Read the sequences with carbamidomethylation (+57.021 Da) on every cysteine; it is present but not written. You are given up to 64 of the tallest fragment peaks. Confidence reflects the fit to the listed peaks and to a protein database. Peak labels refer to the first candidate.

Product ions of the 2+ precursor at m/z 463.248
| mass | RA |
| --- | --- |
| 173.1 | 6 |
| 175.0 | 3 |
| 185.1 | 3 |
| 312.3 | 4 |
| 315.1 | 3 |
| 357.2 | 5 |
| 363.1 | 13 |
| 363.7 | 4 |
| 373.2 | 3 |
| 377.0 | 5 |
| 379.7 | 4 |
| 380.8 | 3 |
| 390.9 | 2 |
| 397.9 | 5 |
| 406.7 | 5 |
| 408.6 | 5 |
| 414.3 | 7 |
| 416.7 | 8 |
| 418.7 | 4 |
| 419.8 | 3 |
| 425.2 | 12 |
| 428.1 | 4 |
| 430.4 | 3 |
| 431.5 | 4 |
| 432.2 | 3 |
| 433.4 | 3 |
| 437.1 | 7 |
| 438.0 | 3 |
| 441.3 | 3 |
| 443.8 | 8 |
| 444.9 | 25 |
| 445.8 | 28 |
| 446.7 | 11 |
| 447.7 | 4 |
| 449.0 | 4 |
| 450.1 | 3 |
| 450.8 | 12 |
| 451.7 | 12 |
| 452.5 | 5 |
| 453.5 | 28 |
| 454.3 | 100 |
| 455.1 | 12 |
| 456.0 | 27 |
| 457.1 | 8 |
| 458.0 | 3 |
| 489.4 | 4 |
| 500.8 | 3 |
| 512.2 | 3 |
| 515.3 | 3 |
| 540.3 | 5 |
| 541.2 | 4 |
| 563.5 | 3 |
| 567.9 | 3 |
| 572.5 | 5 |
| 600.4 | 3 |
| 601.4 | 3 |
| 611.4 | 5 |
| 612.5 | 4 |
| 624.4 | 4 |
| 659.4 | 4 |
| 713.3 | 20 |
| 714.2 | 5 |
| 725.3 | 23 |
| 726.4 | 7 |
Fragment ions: 175.0 is y1 +R | 312.3 is y2 +H | 425.2 is y3 +L | 540.3 is y4 +D | 611.4 is y5 +A | 725.3 is y6 +N | 363.1 is y6++ | 315.1 is b3 +SLN | 173.1 is a2 | 454.3 is precursor-H2O++ | 726.4 is y6 M+1
Best candidate: SLNADLHR
Est. probability: 50%
Runners-up: SLNADIHR 50%
The I/L forms fit the peaks equally well.
Neutral mass: 924.481 Da

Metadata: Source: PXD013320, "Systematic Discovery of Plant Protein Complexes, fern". The biological material was derived from Ceratopteris richardii. Recorded for this sample: run type: fraction series; material: frond extract; extract: native extract, size exclusion chromatography. The peptides come from proteins digested with trypsin. MS used: Orbitrap Fusion. Fragment masses are of low resolution, good to about 0.5 m/z.